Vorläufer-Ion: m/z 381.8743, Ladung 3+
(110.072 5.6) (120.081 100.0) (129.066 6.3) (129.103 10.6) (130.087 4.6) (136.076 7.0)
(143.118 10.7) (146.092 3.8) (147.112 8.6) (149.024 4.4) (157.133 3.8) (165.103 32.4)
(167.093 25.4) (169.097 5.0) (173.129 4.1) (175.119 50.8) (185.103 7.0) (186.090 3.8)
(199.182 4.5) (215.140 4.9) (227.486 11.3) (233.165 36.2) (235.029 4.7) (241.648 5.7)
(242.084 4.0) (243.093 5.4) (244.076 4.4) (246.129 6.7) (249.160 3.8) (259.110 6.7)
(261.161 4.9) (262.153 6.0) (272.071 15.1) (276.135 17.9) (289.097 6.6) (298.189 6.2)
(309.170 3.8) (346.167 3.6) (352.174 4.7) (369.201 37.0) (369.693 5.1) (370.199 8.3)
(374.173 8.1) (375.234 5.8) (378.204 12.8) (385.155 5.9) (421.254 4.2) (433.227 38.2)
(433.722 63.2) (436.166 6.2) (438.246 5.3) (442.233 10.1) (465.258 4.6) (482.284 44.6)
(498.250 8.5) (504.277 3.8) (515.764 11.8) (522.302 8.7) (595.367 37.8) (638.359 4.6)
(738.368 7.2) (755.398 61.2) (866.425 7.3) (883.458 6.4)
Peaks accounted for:
175.119  y1 +R
369.201  y2 +H(cam)
185.103  y2²⁺
482.284  y3 +L
241.648  y3²⁺
595.367  y4 +L
298.189  y4²⁺
755.398  y5 +C(cam)
378.204  y5²⁺
883.458  y6 +Q
442.233  y6²⁺
515.764  y7²⁺ +F
261.161  b2 +LF
352.174  y2-NH3
465.258  y3-NH3
738.368  y5-NH3
369.693  y5-NH3²⁺
866.425  y6-NH3
433.722  y6-NH3²⁺
233.165  a2
276.135  int(FQ)
289.097  int(QC(cam))
421.254  int(LLH(cam))
436.166  int(FQC(cam))
110.072  immonium H
120.081  immonium F
Peptide call: LFQC(cam)LLH(cam)R (confidence 0.90)
Chemical formula: C51H82N16O12S
Theoretical neutral mass: 1142.6019 Da
Mass error: -0.7 ppm
Bonds covered: 7 of 7
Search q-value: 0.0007
Precursor neutral mass: 1142.601 Da

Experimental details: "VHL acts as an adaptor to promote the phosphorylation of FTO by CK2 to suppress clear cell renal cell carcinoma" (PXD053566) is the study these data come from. Species: Homo sapiens. The study asks how loss of the VHL E3 ligase drives clear cell renal cell carcinoma, and proposes that VHL binds the m6A demethylase FTO and acts as an adaptor for CK2 phosphorylation of FTO. Two proteomics runs are deposited, likely from interaction or phosphorylation analysis of cultured cells. The protease here was trypsin. The instrument was Q Exactive HF, and the fragmentation method was HCD.